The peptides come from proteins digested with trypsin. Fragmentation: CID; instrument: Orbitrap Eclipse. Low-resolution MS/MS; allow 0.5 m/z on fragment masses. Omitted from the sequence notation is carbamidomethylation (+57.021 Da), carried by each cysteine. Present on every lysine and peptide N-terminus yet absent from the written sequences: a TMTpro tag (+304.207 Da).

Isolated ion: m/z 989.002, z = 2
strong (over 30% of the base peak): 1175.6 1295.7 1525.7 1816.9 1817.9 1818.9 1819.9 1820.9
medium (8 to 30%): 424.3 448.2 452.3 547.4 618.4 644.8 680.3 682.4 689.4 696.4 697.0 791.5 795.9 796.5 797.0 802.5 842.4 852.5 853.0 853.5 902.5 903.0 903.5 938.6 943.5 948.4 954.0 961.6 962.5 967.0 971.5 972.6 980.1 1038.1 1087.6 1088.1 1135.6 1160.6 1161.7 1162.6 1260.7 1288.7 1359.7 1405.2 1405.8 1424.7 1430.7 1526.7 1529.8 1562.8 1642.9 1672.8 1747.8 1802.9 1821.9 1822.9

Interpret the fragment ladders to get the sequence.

Since the precursor at m/z 989.002 has charge 2+, its neutral mass is 1975.989 Da.

y ions: C-terminus first, starting mass water plus a proton (19.018):
y? 448.2: +429.2 = a gap of unknown composition
y? 547.4: +99.2 = V
y? 618.4: +71.0 = A
y? 689.4: +71.0 = A
y? 802.5: +113.1 = L/I
y? 1135.6: +333.1 = possibly F + W, or M(+15.99) + W
y? 1295.7: +160.1 = C(+57.02)
y? 1424.7: +129.0 = E
y? 1525.7: +101.0 = T
Step from the last y ion to MH+: 451.3 = F with the terminal +304.21

Take a proton (1.007) as the start and read the b series from the N-terminus:
b1 452.3: +451.3 = F with the terminal +304.21
b3 682.4: +230.1 = possibly D + D, or E + T, or M + V
b4 842.4: +160.0 = C(+57.02)
b? 1175.6: +333.2 = possibly F + W, or M(+15.99) + W
b? 1288.7: +113.1 = L/I
b? 1359.7: +71.0 = A
b? 1430.7: +71.0 = A
b? 1529.8: +99.1 = V
b? 1642.9: +113.1 = L/I
b? 1802.9: +160.0 = C(+57.02)
From the last b ion up to MH+ less water: 156.1 = R

Together the steps give FTEC<333.2>LAAVLCR, with each open stretch written as its mass. Read L as L or I.

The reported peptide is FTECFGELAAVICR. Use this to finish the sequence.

333.2 = FGE (calculated 333.132)
Whole peptide: calculated 1975.982 Da, measured 1975.989.

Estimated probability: 99%
Identified fragments:
- a1, 424.3
- y3, 448.2
- b1, 452.3
- y4, 547.4
- y5, 618.4
- b3, 682.4
- y6, 689.4
- y7, 802.5
- b4, 842.4
- a5, 961.6
- b5-H2O or y9-NH3, 971.5
- parent-H2O 2+, 980.1
- y10, 1135.6
- b7, 1175.6
- b8, 1288.7
- y11, 1295.7
- b9, 1359.7
- y12, 1424.7
- b10, 1430.7
- y13, 1525.7
- y13 iso1, 1526.7
- b11, 1529.8
- b12, 1642.9
- b13, 1802.9